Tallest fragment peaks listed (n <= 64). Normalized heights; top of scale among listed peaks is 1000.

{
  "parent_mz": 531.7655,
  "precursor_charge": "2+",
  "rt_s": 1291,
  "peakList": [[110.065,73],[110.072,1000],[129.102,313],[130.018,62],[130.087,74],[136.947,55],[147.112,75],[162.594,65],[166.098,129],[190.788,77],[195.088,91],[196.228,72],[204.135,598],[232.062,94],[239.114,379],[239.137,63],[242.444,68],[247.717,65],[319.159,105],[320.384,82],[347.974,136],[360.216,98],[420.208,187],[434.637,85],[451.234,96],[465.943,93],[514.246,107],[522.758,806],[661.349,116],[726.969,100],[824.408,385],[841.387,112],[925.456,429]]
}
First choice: HTYLQTN[+0.9840]GK (almost certain, 99%)
Modifications: deamidation on N7; Share of listed intensity explained: 73%; Cleavages seen: 7 of 8; Species: Homo sapiens; Measured neutral mass: 1061.516 Da
Explained peaks:
* 110.072 = Imm-H
* 129.102 = y1-H2O
* 130.087 = y1-NH3
* 147.112 = y1
* 204.135 = y2
* 239.114 = b2
* 319.159 = y3
* 420.208 = y4
* 522.758 = p-H2O++
* 661.349 = y6
* 824.408 = y7
* 841.387 = b7-H2O
* 925.456 = y8

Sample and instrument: Sample organism: Homo sapiens. Proteolysis was carried out with trypsin. Fragmentation type: HCD.